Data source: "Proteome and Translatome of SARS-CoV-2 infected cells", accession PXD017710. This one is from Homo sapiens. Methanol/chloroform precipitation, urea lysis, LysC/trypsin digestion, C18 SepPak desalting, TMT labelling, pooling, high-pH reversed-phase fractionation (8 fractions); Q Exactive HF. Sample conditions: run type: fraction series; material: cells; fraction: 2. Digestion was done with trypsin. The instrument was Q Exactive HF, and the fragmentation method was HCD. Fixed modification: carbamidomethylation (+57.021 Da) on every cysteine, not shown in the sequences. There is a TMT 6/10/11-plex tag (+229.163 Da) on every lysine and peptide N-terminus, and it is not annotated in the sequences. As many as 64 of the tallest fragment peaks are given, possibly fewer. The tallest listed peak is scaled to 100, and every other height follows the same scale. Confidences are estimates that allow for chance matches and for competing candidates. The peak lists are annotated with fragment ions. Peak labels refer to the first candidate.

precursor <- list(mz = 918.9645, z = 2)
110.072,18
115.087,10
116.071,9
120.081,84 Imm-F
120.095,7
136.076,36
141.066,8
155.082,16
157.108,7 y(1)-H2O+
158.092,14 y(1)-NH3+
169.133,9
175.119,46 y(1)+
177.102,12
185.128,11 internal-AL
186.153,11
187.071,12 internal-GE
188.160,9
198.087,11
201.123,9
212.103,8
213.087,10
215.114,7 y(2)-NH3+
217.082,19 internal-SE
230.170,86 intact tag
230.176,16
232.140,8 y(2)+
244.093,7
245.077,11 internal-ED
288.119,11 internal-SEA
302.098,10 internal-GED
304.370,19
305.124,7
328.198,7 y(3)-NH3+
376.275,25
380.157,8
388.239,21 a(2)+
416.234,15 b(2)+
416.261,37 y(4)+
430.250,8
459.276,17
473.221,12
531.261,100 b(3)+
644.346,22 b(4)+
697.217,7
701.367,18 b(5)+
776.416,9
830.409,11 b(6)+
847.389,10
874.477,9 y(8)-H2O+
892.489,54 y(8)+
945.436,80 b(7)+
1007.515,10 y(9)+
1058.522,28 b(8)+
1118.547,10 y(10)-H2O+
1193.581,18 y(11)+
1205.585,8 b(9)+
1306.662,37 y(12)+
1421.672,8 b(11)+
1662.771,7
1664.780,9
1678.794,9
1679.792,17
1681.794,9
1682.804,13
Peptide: GEDIGEDLFSEALGR
Confidence: 99%
Mods: only the fixed ones | Elemental formula: C76[13C]4H126N19[15N]O29 | Mass error: +2.2 ppm | Cleavages seen: 11 of 14 | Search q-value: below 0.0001 | Order not fixed by the main ion series: G1-E2, S10-E11, A12-L13